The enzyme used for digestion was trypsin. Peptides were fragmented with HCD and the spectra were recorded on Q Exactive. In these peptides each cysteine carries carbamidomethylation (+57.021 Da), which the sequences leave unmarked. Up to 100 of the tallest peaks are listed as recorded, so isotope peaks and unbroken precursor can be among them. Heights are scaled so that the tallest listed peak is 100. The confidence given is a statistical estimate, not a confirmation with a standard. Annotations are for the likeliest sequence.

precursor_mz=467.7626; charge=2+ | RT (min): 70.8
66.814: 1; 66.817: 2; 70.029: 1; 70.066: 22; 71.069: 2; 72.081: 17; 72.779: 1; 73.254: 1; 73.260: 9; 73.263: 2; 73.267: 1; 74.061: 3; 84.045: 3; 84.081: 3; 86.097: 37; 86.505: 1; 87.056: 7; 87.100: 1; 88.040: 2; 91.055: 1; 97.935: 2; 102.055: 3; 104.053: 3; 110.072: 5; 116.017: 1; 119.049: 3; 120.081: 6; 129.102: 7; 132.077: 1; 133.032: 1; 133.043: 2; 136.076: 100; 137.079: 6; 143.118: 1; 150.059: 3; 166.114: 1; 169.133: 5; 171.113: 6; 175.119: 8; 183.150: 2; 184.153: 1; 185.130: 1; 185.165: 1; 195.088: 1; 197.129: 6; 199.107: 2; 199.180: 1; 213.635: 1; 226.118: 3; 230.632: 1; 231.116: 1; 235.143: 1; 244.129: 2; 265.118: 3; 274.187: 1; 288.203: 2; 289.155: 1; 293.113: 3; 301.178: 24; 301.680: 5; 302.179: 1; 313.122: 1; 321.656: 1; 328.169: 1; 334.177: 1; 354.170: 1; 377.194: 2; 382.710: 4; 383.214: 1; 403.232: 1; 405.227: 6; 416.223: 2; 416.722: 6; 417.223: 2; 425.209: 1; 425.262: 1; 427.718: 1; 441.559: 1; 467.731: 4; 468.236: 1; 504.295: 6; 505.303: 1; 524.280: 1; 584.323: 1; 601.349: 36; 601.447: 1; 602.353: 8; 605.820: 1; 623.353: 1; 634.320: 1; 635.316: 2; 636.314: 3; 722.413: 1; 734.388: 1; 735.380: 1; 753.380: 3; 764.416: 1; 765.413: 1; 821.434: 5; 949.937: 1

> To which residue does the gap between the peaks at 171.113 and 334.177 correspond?
The observed gap, 163.064, agrees with the residue mass of tyrosine (Y), 163.063.

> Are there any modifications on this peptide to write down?
No, none.

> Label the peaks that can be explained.
- y1, 175.119
- y2, 274.187
- y3, 405.227
- y4, 504.295
- y5, 601.349
- y5(2+), 301.178
- y6, 764.416
- y6(2+), 382.710
- y7, 821.434
- b2, 171.113
- b3, 334.177
- y5-17, 584.323
- a2, 143.118
- int. PV-28, 169.133
- int. PV, 197.129
- int. VM, 231.116
- int. PVM, 328.169
- imm. P, 70.066
- imm. V, 72.081
- imm. L/I, 86.097
- imm. M, 104.053
- imm. Y, 136.076
- imm. P iso1, 71.069
- imm. L/I iso1, 87.100
- imm. Y iso1, 137.079
- y5(2+) iso1, 301.680
- y5(2+) iso2, 302.179
- y6(2+) iso1, 383.214
- y4 iso1, 505.303
- y5 iso1, 602.353
- y6 iso1, 765.413

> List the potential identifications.
1) LGYPVMVR, 99%

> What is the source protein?
Multifunctional protein CAD (NEMVEDRAFT_v1g189113, A7SF31), residues 549 to 556; number of other genes with the same peptide: 1.

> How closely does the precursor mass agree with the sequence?
That is an error of 0.0 ppm, since the calculated m/z is 467.7626.